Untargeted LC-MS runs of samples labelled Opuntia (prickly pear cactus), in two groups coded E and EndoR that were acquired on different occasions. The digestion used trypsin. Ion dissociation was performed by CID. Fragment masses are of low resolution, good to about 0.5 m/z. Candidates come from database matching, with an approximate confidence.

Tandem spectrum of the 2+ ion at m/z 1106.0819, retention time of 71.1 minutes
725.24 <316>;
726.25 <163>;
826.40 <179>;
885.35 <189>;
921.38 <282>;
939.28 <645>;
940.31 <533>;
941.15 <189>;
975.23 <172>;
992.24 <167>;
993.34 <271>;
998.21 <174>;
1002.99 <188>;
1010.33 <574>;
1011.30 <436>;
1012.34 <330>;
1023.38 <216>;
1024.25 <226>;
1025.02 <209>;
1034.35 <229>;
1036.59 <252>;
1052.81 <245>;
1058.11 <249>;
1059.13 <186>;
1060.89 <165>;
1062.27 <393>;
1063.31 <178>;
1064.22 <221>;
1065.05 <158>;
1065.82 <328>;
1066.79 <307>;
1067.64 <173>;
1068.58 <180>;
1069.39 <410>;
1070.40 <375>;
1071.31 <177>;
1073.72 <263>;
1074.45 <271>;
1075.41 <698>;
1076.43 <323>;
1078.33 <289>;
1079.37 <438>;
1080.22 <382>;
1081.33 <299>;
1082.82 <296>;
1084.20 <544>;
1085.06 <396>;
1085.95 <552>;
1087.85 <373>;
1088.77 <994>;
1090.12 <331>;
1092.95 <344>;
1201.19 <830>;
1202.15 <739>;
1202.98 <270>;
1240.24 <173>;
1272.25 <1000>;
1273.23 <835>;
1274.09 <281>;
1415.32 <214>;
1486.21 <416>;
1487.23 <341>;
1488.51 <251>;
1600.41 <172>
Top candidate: KGELALLTIAPEYAFGSSESK, 90%
Modified residues: none
Elemental formula: C100H159N23O33
Calculated monoisotopic mass: 2210.1471 Da
Intensity explained: 33%
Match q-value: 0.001
Measured neutral mass: 2210.149 Da
Residues whose order the peaks leave open: K1-L7, P11-E12, Y13-K21
Interpreted peaks: y12 at 1272.25; y12 iso1 at 1273.23; y11 at 1201.19; y11 iso1 at 1202.15; b9 at 939.28; b10 at 1010.33; b10 iso1 at 1011.30; y14 at 1486.21; y14 iso1 at 1487.23; b7 at 725.24; b9-18 at 921.38; b10-17 at 993.34; b8 at 826.40; y9 at 975.23; b10-18 at 992.24; b7 iso1 at 726.25